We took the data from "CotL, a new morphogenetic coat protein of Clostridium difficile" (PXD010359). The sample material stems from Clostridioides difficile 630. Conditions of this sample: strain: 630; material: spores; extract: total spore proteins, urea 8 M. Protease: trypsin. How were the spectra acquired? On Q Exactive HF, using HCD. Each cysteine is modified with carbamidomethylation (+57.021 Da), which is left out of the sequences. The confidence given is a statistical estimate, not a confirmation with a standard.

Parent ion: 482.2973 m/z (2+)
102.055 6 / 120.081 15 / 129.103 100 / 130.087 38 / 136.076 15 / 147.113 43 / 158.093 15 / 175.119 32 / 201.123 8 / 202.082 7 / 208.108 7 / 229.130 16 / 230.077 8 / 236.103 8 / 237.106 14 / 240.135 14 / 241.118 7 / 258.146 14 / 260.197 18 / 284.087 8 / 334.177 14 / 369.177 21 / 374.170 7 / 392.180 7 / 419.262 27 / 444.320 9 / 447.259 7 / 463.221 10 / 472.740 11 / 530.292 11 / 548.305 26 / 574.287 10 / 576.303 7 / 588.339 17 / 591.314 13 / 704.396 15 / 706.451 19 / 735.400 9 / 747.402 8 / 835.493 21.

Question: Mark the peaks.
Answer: 102.055 Imm-E, 129.103 y1-H2O, 130.087 y1-NH3, 136.076 Imm-Y, 147.113 y1, 240.135 b2-H2O, 241.118 b2-NH3, 258.146 b2, 260.197 y2, 334.177 int YVA, 374.170 int EYV-H2O, 392.180 int EYV, 444.320 y4, 447.259 int YVAI, 463.221 int EYVA, 574.287 b5-NH3, 591.314 b5, 704.396 b6, 706.451 y6, 835.493 y7

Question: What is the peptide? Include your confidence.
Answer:
#1 KEYVAIIK (99%)